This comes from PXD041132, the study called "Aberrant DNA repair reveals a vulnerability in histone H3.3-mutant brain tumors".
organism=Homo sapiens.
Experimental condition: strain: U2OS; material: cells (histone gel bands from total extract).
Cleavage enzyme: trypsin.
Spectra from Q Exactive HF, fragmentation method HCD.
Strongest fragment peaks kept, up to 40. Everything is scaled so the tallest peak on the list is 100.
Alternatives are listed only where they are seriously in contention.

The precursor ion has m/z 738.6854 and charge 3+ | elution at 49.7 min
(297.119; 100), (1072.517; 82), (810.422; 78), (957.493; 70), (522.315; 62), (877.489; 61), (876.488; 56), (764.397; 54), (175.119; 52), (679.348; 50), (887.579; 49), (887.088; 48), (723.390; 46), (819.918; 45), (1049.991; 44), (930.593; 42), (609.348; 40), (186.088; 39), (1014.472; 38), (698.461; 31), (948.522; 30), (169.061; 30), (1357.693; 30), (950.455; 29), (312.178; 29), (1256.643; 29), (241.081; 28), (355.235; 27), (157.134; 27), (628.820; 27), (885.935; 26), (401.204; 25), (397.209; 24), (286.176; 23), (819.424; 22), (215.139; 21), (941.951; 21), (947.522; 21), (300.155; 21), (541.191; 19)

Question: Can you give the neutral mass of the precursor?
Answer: 2213.034 Da. Working: subtract the proton mass 1.00728 from the m/z, then multiply by 3.

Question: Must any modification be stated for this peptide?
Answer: Yes, the peptide carries propionylation on K10.

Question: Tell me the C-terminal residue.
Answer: Arginine, i.e. R.

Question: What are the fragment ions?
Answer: 175.119 [y1 +R], 312.178 [y2 +H], 522.315 [y4 +PL], 609.348 [y5 +S], 723.390 [y6 +N], 810.422 [y7 +S], 957.493 [y8 +F], 1072.517 [y9 +D], 1256.643 [y10 +K(+56.03)], 628.820 [y10²⁺], 1357.693 [y11 +T], 679.348 [y11²⁺], 764.397 [y13²⁺ +GL], 885.935 [y15²⁺ +DQ], 950.455 [y16²⁺ +E], 819.424 [y14-H2O²⁺], 819.918 [y14-NH3²⁺], 941.951 [y16-NH3²⁺], 169.061 [b2-H2O], 297.119 [b3-H2O], 541.191 [b5-H2O], 186.088 [GQ internal], 215.139 [LT internal], 286.176 [TK(+56.03) internal], 300.155 [K(+56.03)D internal], 401.204 [TK(+56.03)D internal]

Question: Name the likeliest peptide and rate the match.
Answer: EGQEDQGLTK(+56.03)DFSNSPLHR
Conf.: 0.90

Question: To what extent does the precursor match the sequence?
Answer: We calculate m/z 738.6856, so the error is -0.2 ppm.

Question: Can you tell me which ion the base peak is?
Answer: It is b3-H2O at m/z 297.119: the first 3 residues (EGQ), charge 1+ after loss of water.

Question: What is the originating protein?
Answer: Polypyrimidine tract-binding protein 3 (PTBP3, O95758), residues 440 to 458.

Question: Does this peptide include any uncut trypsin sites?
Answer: None present.